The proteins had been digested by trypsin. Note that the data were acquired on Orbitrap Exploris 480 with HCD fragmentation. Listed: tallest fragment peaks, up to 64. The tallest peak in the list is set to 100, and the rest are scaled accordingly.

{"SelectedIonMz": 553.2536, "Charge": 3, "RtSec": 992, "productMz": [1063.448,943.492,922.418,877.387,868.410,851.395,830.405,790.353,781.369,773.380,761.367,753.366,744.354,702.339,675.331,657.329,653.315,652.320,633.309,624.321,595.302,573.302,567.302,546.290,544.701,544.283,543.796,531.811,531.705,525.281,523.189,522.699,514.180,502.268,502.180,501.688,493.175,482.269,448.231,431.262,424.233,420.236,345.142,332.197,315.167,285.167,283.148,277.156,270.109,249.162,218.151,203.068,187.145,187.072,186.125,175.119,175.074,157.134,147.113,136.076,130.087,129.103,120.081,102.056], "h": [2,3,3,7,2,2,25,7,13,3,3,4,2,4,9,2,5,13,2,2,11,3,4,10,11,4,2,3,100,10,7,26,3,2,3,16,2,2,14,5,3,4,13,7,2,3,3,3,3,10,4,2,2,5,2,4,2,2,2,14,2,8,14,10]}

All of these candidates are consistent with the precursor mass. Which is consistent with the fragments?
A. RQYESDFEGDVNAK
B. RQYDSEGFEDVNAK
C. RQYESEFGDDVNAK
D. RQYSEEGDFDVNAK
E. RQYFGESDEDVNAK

Answer E: RQYFGESDEDVNAK.

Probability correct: 0.99
Fragment matches:
136.076 Imm-Y
448.231 b3
120.081 Imm-F
652.320 b5
781.369 b6
595.302 b4
546.290 y5
102.056 Imm-E
675.331 y6
129.103 y1-H2O
790.353 y7
877.387 y8
332.197 y3
431.262 y4
218.151 y2
567.302 a4
753.366 a6
420.236 a3
285.167 b2
657.329 y6-H2O
147.113 y1
1063.448 y10
315.167 y3-NH3
130.087 y1-NH3
868.410 b7